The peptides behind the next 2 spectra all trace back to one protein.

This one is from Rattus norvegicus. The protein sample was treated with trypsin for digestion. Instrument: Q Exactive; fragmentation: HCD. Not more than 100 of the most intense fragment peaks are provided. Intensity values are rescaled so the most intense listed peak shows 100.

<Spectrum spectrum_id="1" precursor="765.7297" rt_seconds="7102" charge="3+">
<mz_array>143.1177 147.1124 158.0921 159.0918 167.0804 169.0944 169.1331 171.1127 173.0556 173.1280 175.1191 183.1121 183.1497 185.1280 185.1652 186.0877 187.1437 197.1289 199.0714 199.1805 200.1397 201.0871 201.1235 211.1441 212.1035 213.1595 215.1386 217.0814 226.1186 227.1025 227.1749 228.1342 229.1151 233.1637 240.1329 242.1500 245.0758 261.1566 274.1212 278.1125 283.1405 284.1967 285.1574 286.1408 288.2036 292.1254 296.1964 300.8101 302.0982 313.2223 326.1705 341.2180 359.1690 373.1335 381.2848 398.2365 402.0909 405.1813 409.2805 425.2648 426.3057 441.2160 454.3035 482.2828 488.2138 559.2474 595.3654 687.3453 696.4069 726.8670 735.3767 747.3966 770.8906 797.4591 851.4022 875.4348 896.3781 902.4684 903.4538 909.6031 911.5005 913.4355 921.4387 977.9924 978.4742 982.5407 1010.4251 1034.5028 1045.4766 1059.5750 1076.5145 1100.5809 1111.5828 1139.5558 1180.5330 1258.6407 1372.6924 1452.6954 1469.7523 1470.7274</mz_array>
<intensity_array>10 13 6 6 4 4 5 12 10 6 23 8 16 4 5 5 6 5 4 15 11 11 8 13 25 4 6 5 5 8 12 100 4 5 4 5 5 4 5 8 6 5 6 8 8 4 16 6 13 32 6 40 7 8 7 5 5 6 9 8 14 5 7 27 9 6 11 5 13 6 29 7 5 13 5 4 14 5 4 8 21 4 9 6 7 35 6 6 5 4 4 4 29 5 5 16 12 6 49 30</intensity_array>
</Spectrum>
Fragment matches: 143.12 -> GL-CO internal, 158.09 -> y1-NH3, 171.11 -> GL internal, 173.06 -> GD internal, 175.12 -> y1, 186.09 -> AN internal, 187.14 -> TI-CO internal, 197.13 -> TI-H2O internal, 199.18 -> LL-CO internal, 200.14 -> a3, 201.09 -> EA internal, 212.10 -> PN internal, 215.14 -> TI internal, 217.08 -> DE-CO internal, 227.17 -> LL internal, 228.13 -> b3, 245.08 -> DE internal, 283.14 -> APN internal, 284.20 -> GLL internal, 286.14 -> LGD internal, 288.20 -> y2, 302.10 -> GDE internal, 313.22 -> a4, 341.22 -> b4, 359.17 -> PNF internal, 373.13 -> GDEA internal, 425.26 -> y3, 426.31 -> a5, 454.30 -> b5, 482.28 -> y4, 488.21 -> PNFE internal, 559.25 -> PNFEA internal, 595.37 -> y5, 696.41 -> y6, 726.87 -> y13-NH3 2+, 735.38 -> y13 2+, 770.89 -> y14 2+, 797.46 -> y7, 911.50 -> y8, 921.44 -> y17 2+, 977.99 -> y18 2+, 982.54 -> y9, 1111.58 -> y10, 1258.64 -> y11, 1372.69 -> y12, 1452.70 -> y13-NH3, 1469.75 -> y13
Candidate sequences:
- GGLLLGDEAPNFEANTTIGHIR, high, 99%

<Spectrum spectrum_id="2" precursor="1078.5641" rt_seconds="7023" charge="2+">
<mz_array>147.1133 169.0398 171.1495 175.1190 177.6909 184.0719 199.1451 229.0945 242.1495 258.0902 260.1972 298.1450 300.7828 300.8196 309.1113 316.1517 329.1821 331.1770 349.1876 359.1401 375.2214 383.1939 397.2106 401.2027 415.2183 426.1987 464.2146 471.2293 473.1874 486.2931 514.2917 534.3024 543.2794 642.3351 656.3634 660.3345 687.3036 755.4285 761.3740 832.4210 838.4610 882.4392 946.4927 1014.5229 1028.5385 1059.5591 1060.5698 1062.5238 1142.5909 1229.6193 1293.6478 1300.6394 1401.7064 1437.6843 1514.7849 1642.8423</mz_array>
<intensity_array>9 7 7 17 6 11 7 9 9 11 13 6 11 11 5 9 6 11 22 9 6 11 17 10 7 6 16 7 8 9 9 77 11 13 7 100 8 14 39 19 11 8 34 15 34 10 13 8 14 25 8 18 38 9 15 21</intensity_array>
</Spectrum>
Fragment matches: 147.11 -> y1, 171.15 -> a2, 199.15 -> b2, 242.15 -> LQ internal, 316.15 -> DSL internal, 329.18 -> SLQ internal, 331.18 -> y2-H2O, 349.19 -> y2, 383.19 -> b4-H2O, 401.20 -> b4, 415.22 -> VDSL internal, 464.21 -> y3, 486.29 -> a5, 514.29 -> b5, 642.34 -> b6, 660.33 -> y5, 755.43 -> b7, 761.37 -> y6, 832.42 -> y7, 838.46 -> b8-H2O, 1028.54 -> y9, 1142.59 -> y10, 1229.62 -> y11, 1300.64 -> y12, 1401.71 -> y13, 1514.78 -> y14, 1642.84 -> y15
Candidate sequences:
- VVDSLQLTASNPVATPVDW(ox)K, fairly high, 90%

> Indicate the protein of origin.
Peroxiredoxin-6 (Prdx6, O35244).

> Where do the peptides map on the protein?
GGLLLGDEAPNFEANTTIGHIR (3-24), VVDSLQLTASNPVATPVDWK (163-182).

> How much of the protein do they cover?
Coverage: 42 of 224 residues, 19%.